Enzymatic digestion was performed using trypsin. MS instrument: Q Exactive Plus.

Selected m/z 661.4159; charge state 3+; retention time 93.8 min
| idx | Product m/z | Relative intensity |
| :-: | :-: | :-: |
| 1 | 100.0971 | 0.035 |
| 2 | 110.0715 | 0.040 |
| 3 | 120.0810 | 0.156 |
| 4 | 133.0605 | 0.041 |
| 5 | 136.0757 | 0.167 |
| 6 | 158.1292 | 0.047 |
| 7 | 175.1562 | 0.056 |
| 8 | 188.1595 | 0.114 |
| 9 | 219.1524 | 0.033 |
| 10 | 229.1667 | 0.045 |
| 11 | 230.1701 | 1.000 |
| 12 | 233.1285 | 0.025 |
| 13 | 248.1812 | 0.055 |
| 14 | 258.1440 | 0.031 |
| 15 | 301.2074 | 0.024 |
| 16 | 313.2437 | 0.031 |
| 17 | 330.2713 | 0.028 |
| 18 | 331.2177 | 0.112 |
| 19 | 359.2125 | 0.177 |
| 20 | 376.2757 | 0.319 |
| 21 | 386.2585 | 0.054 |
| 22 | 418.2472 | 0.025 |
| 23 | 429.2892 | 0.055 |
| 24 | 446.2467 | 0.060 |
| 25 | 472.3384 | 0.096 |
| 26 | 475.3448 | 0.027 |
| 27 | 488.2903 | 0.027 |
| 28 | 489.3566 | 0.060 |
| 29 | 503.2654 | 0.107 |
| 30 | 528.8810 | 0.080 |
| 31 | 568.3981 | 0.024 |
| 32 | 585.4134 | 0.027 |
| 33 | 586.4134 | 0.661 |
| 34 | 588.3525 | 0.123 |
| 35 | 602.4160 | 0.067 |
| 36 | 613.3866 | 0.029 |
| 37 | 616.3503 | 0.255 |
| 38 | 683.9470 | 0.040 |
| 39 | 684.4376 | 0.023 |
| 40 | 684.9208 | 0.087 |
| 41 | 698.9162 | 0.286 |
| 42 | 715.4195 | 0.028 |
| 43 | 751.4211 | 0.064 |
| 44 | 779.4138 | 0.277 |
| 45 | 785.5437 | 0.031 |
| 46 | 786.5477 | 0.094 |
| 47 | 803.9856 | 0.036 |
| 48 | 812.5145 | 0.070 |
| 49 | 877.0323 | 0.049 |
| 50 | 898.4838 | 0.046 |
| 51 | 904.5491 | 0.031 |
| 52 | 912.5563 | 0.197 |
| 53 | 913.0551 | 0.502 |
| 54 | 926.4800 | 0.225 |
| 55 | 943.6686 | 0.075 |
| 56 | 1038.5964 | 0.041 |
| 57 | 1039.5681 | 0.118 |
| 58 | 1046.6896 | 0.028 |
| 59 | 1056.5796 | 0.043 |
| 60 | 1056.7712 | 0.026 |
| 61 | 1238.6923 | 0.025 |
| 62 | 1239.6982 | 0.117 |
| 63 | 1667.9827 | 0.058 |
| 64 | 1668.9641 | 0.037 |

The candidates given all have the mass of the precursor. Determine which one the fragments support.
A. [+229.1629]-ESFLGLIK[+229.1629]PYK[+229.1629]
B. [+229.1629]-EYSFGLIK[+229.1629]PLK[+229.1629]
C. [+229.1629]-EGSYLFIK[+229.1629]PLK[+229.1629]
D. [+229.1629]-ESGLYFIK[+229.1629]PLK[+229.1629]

Option: D; peptide: [+229.1629]-ESGLYFIK[+229.1629]PLK[+229.1629].

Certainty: high, 99%
Interpreted peaks:
120.08	imm F
136.08	imm Y
230.17	intact tag
258.14	SGL internal
331.22	a_1
359.21	b_1
376.28	y_1
418.25	a_2
446.25	b_2
472.34	y_4++
489.36	y_2
503.27	b_3
528.88	y_5++
568.40	y_3-H2O
586.41	y_3
588.35	a_4
602.42	y_6++
616.35	b_4
683.95	y_7++
698.92	b_8++
751.42	a_5
779.41	b_5
803.99	b_10++
812.51	y_10++
898.48	a_6
926.48	b_6
943.67	y_4
1039.57	b_7